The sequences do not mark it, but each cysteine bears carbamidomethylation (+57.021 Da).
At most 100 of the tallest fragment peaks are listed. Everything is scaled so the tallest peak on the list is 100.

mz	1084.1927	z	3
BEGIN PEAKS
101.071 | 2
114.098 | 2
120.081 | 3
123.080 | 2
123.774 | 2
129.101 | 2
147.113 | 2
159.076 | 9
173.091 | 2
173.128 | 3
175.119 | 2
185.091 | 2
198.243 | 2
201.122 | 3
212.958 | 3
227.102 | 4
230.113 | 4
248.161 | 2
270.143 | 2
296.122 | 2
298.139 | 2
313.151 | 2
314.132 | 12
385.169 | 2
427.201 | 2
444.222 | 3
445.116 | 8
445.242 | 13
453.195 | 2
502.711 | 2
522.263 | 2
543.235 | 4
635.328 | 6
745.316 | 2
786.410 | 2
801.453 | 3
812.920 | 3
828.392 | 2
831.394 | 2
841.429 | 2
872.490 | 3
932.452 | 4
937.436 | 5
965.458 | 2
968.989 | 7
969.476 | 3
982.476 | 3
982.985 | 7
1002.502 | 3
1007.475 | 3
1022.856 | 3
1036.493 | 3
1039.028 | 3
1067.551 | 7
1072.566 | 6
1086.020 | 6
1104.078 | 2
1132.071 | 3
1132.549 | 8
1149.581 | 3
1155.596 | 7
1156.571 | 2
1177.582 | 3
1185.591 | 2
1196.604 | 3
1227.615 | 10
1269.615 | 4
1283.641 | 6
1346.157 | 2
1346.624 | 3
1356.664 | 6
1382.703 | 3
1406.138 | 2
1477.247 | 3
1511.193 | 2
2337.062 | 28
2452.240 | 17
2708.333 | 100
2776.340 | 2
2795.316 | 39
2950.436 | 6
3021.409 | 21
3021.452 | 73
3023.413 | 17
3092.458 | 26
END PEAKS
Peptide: SAAPESPGYQWLSDGSGVFEIAEASGVRPGTK
Conf.: 90%
Mods: none
Molecular formula: C143H216N38O49
Theoretical neutral mass: 3249.5578 Da
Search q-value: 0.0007
Species: Mus musculus
Ion assignments:
ion	m/z
y(1)	147.11
y(2)	248.16
y(8)	801.45
y(9)	872.49
y(11)	1072.57
y(20)^2	982.48
y(21)^2	1039.03
y(22)^2	1132.07
y(26)	2708.33
y(27)	2795.32
y(29)	3021.45
y(30)	3092.46
b(2)	159.08
b(3)	230.11
b(6)	543.24
y(1)-H2O	129.10
y(26)-NH3^2	1346.16
LS-CO internal	173.13
SP internal	185.09
LS internal	201.12
PE internal	227.10
PES-H2O internal	296.12
APE internal	298.14
PES internal	314.13
APES internal	385.17
Imm-Q	101.07
Imm-F	120.08

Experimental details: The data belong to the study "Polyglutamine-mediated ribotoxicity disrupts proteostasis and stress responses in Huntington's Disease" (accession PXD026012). The study covers Homo sapiens and Mus musculus. Sample details: method: HCD, Orbitrap MS/MS peak list (MaxQuant). Digestion protease: trypsin. Processing: isotope clusters collapsed and converted to charge 1; other peaks left as measured.